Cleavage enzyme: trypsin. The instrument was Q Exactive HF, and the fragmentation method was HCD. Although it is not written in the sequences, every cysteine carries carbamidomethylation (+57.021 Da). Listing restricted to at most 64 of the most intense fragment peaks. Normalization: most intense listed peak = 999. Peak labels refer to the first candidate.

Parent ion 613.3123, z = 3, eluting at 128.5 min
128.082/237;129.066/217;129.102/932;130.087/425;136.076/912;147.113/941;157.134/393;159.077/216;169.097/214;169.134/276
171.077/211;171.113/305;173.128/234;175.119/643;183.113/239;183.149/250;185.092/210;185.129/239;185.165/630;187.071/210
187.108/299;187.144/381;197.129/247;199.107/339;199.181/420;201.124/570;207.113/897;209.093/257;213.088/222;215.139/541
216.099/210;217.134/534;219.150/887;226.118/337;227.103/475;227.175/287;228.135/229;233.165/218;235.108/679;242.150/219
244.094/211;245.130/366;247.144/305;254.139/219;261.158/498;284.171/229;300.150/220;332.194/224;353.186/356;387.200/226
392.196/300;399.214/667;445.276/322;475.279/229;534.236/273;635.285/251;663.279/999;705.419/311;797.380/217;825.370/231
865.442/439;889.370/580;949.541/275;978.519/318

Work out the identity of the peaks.
147.113 → y1 +K
261.158 → y2 +N
332.194 → y3 +A
445.276 → y4 +L
705.419 → y6 +FL
949.541 → y8 +PF
475.279 → y8^2+
387.200 → b3 +RTE
534.236 → b4 +M(ox)
663.279 → b5 +E
889.370 → b7 +PE
129.102 → y1-H2O
130.087 → y1-NH3
825.370 → b7-CH4SO
635.285 → a5
392.196 → internal PFF

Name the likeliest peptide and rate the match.
RTEM(ox)EPEPFFLLANK (0.99)

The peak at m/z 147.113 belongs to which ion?
Identity of m/z 147.113: y1 - the last residue (K), charge 1+.